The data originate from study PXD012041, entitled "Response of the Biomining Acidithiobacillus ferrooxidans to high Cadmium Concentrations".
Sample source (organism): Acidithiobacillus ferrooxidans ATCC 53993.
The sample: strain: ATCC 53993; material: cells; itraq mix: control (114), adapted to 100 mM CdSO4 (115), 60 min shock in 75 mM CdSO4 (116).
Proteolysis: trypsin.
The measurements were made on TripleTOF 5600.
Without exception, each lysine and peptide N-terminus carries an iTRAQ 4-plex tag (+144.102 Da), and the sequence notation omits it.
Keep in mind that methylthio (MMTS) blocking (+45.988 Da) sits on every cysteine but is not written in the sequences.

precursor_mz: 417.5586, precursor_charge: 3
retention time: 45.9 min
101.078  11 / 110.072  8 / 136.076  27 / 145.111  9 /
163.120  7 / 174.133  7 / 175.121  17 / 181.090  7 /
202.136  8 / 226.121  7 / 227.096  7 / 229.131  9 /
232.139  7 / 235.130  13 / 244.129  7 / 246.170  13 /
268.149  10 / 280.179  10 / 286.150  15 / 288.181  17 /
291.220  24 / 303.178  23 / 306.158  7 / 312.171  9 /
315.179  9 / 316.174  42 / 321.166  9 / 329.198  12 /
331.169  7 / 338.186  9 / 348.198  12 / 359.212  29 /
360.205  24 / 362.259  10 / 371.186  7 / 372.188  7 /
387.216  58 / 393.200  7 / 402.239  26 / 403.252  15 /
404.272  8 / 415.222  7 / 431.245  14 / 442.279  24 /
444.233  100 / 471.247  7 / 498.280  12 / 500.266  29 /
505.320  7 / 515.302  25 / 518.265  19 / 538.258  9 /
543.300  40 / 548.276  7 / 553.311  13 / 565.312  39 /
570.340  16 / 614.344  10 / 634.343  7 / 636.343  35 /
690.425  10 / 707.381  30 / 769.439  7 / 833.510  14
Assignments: whole tag 145.111 | y1 175.121 | y2-17 229.131 | b1 232.139 | b2 303.178 | y3-64 329.198 | b3 360.205 | y3 393.200 | b4 431.245 | b5-18 500.266 | b5 518.265 | y5-64 570.340 | y5 634.343
Call: SAGASVQLM(ox)AR [90%]
Chemical formula: C48[13C]3H91N16[15N]O17S; Calculated monoisotopic mass: 1249.6571 Da; Precursor mass error: -2.5 ppm; Protein's organism: Acidithiobacillus ferrooxidans; Order not shown by the fragments: Q7-L8, M9-A10